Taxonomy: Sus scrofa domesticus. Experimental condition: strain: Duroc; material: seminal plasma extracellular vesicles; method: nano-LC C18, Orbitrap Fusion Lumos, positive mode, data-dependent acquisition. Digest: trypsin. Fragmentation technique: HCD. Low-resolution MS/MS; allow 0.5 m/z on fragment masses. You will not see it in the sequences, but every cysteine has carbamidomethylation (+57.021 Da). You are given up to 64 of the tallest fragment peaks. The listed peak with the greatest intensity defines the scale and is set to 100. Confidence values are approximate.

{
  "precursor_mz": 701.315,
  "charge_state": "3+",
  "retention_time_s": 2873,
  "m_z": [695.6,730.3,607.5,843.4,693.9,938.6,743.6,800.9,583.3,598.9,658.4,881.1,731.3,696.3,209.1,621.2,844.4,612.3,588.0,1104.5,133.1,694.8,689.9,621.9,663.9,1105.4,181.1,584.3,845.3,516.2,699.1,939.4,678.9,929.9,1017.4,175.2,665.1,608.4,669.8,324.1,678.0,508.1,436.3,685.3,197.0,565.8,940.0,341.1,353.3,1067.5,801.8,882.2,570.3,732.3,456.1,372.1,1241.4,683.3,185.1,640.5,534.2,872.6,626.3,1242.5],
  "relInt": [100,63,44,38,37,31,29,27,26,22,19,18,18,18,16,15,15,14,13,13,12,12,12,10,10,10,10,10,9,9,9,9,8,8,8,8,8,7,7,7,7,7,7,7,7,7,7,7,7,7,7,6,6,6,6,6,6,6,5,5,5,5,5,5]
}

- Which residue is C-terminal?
  R (arginine).

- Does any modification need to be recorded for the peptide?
  Nope.

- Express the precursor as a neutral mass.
  2100.923 Da, from (m/z − 1.00728) × 3.

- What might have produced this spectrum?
  EPDCDVYRSHLFFCTR [very strong, 99%]

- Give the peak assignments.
  y1 at 175.2; y3 at 436.3; y4 at 583.3; y5 at 730.3; y6 at 843.4; y8 at 1067.5; y9 2+ at 612.3; y10 2+ at 693.9; y11 2+ at 743.6; y12 2+ at 800.9; y13 2+ at 881.1; y13 3+ at 588.0; y14 2+ at 938.6; y15 3+ at 658.4; b2-H2O at 209.1; b3-H2O at 324.1; b8-H2O at 1017.4; b9-H2O at 1104.5; b10-H2O at 1241.4; b10-H2O 2+ at 621.2; b11-H2O 2+ at 678.0; precursor-H2O 3+ at 695.6; y4 13C at 584.3; y5 13C at 731.3; y6 13C at 844.4; b9-H2O 13C at 1105.4; b10-H2O 13C at 1242.5